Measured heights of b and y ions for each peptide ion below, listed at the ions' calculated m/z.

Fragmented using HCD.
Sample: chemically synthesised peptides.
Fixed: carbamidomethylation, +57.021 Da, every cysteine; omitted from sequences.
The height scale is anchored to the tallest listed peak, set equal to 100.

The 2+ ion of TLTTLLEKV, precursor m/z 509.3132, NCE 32
1. 118.086;4 y1+
2. 215.139;55 b2+
3. 246.181;29 y2+
4. 316.187;18 b3+
5. 375.224;18 y3+
6. 417.234;2 b4+
7. 450.774;3 b8++
8. 488.308;19 y4+
9. 530.318;4 b5+
10. 601.392;20 y5+
11. 702.440;22 y6+
12. 803.487;100 y7+
13. 916.571;4 y8+

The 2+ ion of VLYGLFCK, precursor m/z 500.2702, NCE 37
1. 147.113;9 y1+
2. 213.160;31 b2+
3. 307.143;100 y2+
4. 454.212;47 y3+
5. 567.296;10 y4+
6. 624.317;36 y5+
7. 787.381;35 y6+
8. 900.465;6 y7+

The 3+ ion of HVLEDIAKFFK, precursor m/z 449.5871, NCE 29
1. 147.113;17 y1+
2. 237.135;44 b2+
3. 240.134;1 b4++
4. 285.176;5 y4++
5. 294.181;15 y2+
6. 297.648;2 b5++
7. 320.694;14 y5++
8. 350.219;13 b3+
9. 377.237;26 y6++
10. 434.750;8 y7++
11. 441.250;33 y3+
12. 479.261;19 b4+
13. 499.271;4 y8++
14. 527.290;11 b9++
15. 555.813;25 y9++
16. 569.345;28 y4+
17. 594.288;100 b5+
18. 600.824;5 b10++
19. 605.348;12 y10++
20. 640.382;55 y5+
21. 707.372;19 b6+
22. 753.466;5 y6+
23. 778.409;12 b7+
24. 868.493;9 y7+
25. 906.504;3 b8+
26. 997.535;8 y8+

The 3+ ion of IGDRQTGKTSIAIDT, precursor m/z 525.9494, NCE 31
1. 120.066;88 y1+
2. 171.113;4 b2+
3. 235.092;79 y2+
4. 286.140;2 b3+
5. 348.177;2 y3+
6. 428.735;11 b8++
7. 442.241;5 b4+
8. 479.259;11 b9++
9. 522.775;17 b10++
10. 570.299;23 b5+
11. 579.317;35 b11++
12. 614.836;100 b12++
13. 671.378;40 b13++
14. 720.377;5 y7+
15. 728.369;11 b7+
16. 728.891;58 b14++
17. 731.878;4 y14++
18. 856.464;13 b8+
19. 957.511;4 b9+
20. 1044.543;4 b10+
21. 1157.627;1 b11+
22. 1228.664;2 b12+

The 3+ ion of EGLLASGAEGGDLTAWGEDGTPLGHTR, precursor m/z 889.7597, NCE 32
1. 175.119;14 y1+
2. 187.071;58 b2+
3. 276.167;16 y2+
4. 300.155;84 b3+
5. 340.696;14 y6++
6. 413.239;18 b4+
7. 419.730;2 y8++
8. 470.247;32 y4+
9. 477.244;2 y9++
10. 484.277;6 b5+
11. 570.276;4 y11++
12. 571.309;4 b6+
13. 583.331;5 y5+
14. 628.330;3 b7+
15. 663.315;9 y12++
16. 680.384;95 y6+
17. 698.834;3 y13++
18. 699.367;6 b8+
19. 749.358;5 y14++
20. 781.432;10 y7+
21. 805.900;5 y15++
22. 828.410;3 b9+
23. 838.453;62 y8+
24. 863.413;3 y16++
25. 891.924;5 y17++
26. 920.435;11 y18++
27. 953.480;30 y9+
28. 984.956;6 y19++
29. 1020.474;4 y20++
30. 1048.985;15 y21++
31. 1082.522;20 y10+
32. 1092.501;27 y22++
33. 1139.544;100 y11+
34. 1170.564;2 b13+
35. 1184.562;7 y24++
36. 1325.623;54 y12+
37. 1396.660;35 y13+
38. 1497.708;24 y14+
39. 1610.792;4 y15+
40. 1782.841;2 y17+
41. 1839.862;3 y18+

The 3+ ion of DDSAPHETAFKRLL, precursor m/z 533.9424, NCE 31
1. 132.102;5 y1+
2. 231.061;21 b2+
3. 318.093;11 b3+
4. 338.729;3 y5++
5. 389.130;1 b4+
6. 401.287;2 y3+
7. 424.771;3 y7++
8. 489.293;3 y8++
9. 529.382;3 y4+
10. 557.822;24 y9++
11. 606.348;100 y10++
12. 641.867;18 y11++
13. 676.450;3 y5+
14. 685.383;52 y12++
15. 742.896;8 y13++
16. 848.535;7 y7+
17. 977.578;8 y8+
18. 1114.637;2 y9+

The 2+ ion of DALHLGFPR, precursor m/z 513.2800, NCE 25
1. 175.119;2 y1+
2. 187.071;11 b2+
3. 272.172;12 y2+
4. 300.155;5 b3+
5. 363.706;100 y6++
6. 419.240;8 y3+
7. 420.248;34 y7++
8. 437.214;47 b4+
9. 455.767;21 y8++
10. 476.262;74 y4+
11. 550.298;34 b5+
12. 589.346;70 y5+
13. 607.320;5 b6+
14. 726.405;45 y6+
15. 754.388;9 b7+
16. 839.489;6 y7+

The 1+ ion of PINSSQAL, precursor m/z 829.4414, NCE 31
1. 132.102;6 y1+
2. 211.144;40 b2+
3. 325.187;100 b3+
4. 331.198;10 y3+
5. 412.219;52 b4+
6. 499.251;19 b5+
7. 627.310;30 b6+
8. 698.347;35 b7+